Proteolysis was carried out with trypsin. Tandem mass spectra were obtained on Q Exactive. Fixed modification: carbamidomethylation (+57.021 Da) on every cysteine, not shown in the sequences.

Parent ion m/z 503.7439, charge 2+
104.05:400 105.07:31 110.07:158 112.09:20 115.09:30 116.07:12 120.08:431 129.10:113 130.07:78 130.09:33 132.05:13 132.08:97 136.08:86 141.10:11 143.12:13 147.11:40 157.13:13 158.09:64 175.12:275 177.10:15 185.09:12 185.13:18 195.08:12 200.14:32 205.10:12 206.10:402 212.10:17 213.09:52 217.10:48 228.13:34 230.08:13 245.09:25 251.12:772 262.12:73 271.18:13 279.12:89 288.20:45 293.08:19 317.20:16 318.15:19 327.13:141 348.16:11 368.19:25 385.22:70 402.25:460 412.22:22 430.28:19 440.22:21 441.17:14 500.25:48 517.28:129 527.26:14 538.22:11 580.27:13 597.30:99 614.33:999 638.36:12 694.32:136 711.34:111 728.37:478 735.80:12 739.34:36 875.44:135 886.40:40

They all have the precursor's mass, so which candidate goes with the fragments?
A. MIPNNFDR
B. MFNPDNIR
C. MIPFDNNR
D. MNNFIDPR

Answer: B
The number of matched b and y ions is 2 for A, 8 for B, 2 for C and 2 for D.

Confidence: 99%
Peaks accounted for: y5 at 614.33, a2 at 251.12, y6 at 728.37, y3 at 402.25, imm. F at 120.08, imm. M at 104.05, y1 at 175.12, int(NPD) at 327.13, y7 at 875.44, y4 at 517.28, y6-NH3 at 711.34, y5-NH3 at 597.30, b2 at 279.12, int(FN) at 262.12, y3-NH3 at 385.22, y1-NH3 at 158.09, int(PD) at 213.09, y4-NH3 at 500.25, y2 at 288.20, int(NI) at 228.13, int(NI-CO) at 200.14, int(PDNI) at 440.22, imm. R-NH3 at 112.09, int(NP) at 212.10, int(NPDN) at 441.17, int(DN) at 230.08, y2-NH3 at 271.18, int(PD-CO) at 185.09